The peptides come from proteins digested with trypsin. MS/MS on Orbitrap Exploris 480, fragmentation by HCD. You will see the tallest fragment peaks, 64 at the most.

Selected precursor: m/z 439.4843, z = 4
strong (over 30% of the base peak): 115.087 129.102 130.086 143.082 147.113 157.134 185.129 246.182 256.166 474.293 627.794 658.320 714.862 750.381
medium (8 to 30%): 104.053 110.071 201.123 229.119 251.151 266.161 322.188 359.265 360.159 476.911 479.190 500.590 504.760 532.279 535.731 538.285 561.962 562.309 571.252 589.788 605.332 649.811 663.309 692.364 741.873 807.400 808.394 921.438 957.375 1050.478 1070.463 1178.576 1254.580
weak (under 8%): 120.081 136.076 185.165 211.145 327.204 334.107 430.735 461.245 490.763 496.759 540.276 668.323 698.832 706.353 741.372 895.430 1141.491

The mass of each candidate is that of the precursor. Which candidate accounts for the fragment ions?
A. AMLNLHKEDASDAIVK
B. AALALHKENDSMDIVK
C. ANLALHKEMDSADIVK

The peptide is AALALHKENDSMDIVK (B).

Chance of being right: 99%
Fragment assignments: 104.05 is imm. M, 110.07 is imm. H, 115.09 is a2, 129.10 is y1-18, 130.09 is y1-17, 143.08 is b2, 147.11 is y1, 157.13 is int(AL-28), 185.13 is int(AL), 201.12 is int(DI-28), 229.12 is int(DI), 246.18 is y2, 251.15 is int(LH), 256.17 is b3, 266.16 is int(HK), 322.19 is int(ALH), 327.20 is b4, 334.11 is int(DSM), 359.27 is y3, 360.16 is int(MDI), 474.29 is y4, 476.91 is y12^3, 500.59 is y13^3, 532.28 is b10^2, 538.29 is y14^3, 561.96 is y15^3, 589.79 is y10^2, 605.33 is y5, 649.81 is y11-17^2, 658.32 is y11^2, 692.36 is y6, 698.83 is b13^2, 706.35 is y12-17^2, 714.86 is y12^2, 741.37 is y13-18^2, 741.87 is y13-17^2, 750.38 is y13^2, 807.40 is y7, 921.44 is y8, 1050.48 is y9, 1178.58 is y10